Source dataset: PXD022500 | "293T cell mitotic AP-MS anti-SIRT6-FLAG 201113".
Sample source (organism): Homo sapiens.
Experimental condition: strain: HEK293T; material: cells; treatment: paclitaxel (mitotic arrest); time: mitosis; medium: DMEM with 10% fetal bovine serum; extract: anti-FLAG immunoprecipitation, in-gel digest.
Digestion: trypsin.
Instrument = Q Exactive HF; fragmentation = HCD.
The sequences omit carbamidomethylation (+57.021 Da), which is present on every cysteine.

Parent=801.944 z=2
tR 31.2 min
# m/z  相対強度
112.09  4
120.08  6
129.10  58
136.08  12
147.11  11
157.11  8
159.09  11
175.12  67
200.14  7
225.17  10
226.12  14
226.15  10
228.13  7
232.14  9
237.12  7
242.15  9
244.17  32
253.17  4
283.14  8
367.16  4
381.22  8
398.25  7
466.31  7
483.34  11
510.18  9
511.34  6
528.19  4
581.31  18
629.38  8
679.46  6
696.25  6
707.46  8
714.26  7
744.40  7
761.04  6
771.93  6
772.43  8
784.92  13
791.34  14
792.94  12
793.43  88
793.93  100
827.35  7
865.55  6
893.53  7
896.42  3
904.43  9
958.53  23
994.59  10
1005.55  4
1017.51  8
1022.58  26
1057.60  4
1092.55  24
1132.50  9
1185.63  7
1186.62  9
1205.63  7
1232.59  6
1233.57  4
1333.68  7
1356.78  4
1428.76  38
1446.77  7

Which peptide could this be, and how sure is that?
RLQLPVWEYKDR
Est. probability: 99%

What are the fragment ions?
112.09 [Imm-R-17], 136.08 [Imm-Y], 157.11 [y1-18], 159.09 [Imm-W], 175.12 [y1], 242.15 [internal LQ], 253.17 [b2-17], 381.22 [b3-17], 398.25 [b3], 483.34 [a4], 511.34 [b4], 581.31 [y4], 679.46 [a6], 707.46 [b6], 792.94 [precursor-18^2+], 793.43 [precursor-17^2+], 793.93 [precursor-17^2+ M+1], 865.55 [a7], 893.53 [b7], 896.42 [y6], 994.59 [a8], 1005.55 [b8-17], 1022.58 [b8], 1092.55 [y8], 1185.63 [b9], 1205.63 [y9], 1333.68 [y10], 1428.76 [b11], 1446.77 [y11]

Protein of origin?
ATP-dependent RNA helicase DHX15 (DHX15, O43143), residues 134 to 145.

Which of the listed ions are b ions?
b3, b4, b6, b7, b8, b9 and b11.

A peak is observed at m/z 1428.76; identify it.
The identity of the m/z 1428.76 peak is b11: the first 11 residues (RLQLPVWEYKD), charge 1+.

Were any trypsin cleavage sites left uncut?
Total missed: 2 (after R1 and K10).